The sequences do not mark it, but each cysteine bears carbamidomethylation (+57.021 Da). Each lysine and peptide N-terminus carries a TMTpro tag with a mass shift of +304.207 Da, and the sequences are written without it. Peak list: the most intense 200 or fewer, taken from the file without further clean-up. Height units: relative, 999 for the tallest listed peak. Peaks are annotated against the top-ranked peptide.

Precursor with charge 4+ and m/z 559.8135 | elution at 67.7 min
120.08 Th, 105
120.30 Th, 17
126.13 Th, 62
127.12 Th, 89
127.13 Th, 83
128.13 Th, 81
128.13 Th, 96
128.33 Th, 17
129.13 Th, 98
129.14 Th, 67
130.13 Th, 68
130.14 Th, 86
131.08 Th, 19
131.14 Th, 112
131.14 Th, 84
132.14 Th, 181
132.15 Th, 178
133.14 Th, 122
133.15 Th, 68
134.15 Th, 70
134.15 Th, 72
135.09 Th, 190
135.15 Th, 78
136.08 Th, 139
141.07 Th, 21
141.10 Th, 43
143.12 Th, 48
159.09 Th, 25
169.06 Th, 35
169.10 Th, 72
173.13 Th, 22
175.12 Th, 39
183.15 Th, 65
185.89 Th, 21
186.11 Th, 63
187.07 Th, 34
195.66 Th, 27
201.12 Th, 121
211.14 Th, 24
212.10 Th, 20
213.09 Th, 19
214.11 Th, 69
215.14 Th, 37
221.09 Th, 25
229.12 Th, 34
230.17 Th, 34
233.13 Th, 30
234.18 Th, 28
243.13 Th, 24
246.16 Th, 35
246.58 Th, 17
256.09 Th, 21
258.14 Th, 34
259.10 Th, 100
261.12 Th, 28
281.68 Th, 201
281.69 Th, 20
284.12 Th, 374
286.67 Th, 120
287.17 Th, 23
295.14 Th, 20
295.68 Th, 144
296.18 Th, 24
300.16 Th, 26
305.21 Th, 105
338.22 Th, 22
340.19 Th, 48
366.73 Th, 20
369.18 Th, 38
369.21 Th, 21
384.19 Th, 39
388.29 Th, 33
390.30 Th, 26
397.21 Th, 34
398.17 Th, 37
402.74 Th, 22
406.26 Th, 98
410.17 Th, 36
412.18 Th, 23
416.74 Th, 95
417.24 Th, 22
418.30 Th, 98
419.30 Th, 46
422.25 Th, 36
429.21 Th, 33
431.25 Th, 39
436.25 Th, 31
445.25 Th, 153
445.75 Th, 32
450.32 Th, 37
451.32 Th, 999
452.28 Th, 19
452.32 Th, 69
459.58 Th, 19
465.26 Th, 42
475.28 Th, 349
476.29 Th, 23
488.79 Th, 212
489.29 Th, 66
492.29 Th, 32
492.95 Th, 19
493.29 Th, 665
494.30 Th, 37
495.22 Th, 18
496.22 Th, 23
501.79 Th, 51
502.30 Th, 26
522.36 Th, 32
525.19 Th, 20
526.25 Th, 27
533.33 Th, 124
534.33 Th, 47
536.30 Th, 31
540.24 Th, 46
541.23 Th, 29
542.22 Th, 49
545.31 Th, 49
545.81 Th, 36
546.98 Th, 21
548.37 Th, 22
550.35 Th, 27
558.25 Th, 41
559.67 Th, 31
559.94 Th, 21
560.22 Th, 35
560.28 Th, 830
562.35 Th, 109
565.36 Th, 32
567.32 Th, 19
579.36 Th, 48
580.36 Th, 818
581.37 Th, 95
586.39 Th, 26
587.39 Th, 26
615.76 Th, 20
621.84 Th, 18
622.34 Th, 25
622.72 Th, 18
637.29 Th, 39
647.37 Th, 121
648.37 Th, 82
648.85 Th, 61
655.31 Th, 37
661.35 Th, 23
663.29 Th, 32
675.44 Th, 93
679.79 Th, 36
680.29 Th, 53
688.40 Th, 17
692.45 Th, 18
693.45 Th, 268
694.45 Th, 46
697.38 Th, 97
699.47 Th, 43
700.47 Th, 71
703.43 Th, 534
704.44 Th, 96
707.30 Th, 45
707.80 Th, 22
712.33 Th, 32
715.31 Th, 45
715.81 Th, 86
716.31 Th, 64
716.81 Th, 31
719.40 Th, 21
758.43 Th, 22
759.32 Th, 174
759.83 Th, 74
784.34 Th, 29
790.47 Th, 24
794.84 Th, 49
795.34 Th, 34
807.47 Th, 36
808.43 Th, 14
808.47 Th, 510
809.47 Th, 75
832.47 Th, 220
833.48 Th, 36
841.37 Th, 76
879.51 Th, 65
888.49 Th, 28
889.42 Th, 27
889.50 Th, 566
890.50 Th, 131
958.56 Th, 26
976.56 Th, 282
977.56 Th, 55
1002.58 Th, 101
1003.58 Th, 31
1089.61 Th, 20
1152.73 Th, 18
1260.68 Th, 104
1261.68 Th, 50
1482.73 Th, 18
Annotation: reporter (126.13), reporter (127.12), reporter (127.13), reporter (128.13), reporter (128.13), reporter (129.13), reporter (129.14), reporter (130.13), reporter (130.14), reporter (131.14), reporter (131.14), reporter (132.14), reporter (132.15), reporter (133.14), reporter (133.15), reporter (134.15), reporter (134.15), reporter (135.15), internal-PA-CO (141.10), internal-EG-H2O (169.06), internal-PA (169.10), internal-LS-CO (173.13), internal-PI-CO (183.15), internal-EG (187.07), internal-LS (201.12), internal-PI (211.14), internal-NP (212.10), internal-IE-CO (215.14), internal-DL (229.12), internal-IE (243.13), internal-GLS (258.14), internal-SGN (259.10), y2-H2O 2+ (281.68), internal-PAD (284.12), internal-IEG (300.16), whole tag (305.21), y3-H2O 2+ (338.22), internal-PIE (340.19), internal-PIEG (397.21), internal-NPAD (398.17), b1 (406.26), y5-H2O 2+ (431.25), y1 (451.32), y1 13C (452.32), b2-H2O (475.28), b2-H2O 13C (476.29), y6 2+ (488.79), y6 2+ 13C (489.29), b2 (493.29), b2 13C (494.30), internal-PADLE (526.25), a3 (562.35), y2 (580.36), y2 13C (581.37), y3-H2O (675.44), y3 (693.45), y3 13C (694.45), b4 (703.43), b4 13C (704.44), y4-H2O (790.47), y4 (808.47), y4 13C (809.47), b5 (832.47), b5 13C (833.48), y5 (879.51), b6 (889.50), b6 13C (890.50), y6-H2O (958.56), y6 (976.56), y6 13C (977.56), b7 (1002.58), b7 13C (1003.58), b8 (1089.61), b10 (1260.68), b10 13C (1261.68)
Ranking:
* TSPIEGLSGNPADLEK	very strong, 99%
Monoisotopic mass: 2235.2244 Da; Mass error: +0.2 ppm; Intensity explained: 63%; Backbone bonds with an ion: 13 of 15; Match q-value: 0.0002; Organism: Mus musculus; Order taken from the database: P3-I4, G9-N10

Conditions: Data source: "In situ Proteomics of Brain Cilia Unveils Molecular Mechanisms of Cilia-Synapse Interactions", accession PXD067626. This one is from Mus musculus. Conditions of this sample: extract: streptavidin-enriched biotinylated proteins; fraction: fraction 5. The proteins underwent trypsin digestion. Fragmentation | HCD.